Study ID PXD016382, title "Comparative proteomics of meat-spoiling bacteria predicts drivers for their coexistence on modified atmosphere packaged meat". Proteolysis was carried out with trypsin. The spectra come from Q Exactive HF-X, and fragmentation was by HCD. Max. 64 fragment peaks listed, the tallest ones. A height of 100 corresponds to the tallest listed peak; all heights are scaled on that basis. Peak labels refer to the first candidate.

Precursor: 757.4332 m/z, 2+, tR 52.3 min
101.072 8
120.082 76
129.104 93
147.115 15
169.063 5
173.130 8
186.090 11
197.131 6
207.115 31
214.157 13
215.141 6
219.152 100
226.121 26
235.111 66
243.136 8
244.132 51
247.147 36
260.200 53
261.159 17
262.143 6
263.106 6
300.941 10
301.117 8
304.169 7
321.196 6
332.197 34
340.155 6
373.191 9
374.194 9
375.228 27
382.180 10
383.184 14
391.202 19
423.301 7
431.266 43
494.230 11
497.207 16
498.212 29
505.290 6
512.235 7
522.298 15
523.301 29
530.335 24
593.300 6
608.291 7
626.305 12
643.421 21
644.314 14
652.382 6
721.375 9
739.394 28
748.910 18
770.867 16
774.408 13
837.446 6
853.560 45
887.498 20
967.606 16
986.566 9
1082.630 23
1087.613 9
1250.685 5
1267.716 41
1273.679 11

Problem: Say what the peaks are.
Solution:
147.115	y1 +K
261.159	y2 +N
332.197	y3 +A
431.266	y4 +V
530.335	y5 +V
643.421	y6 +L
853.560	y8 +PI
967.606	y9 +N
1082.630	y10 +D
1267.716	y12 +GQ
247.147	b2 +FV
304.169	b3 +G
129.104	y1-H2O
244.132	y2-NH3
1250.685	y12-NH3
219.152	a2
748.910	p-NH3++
186.090	int(GQ)
301.117	int(GQD)
423.301	int(PILV)
101.072	immonium Q
120.082	immonium F

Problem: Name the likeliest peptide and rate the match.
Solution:
  FVGQDNPILVVANK (confidence 0.99)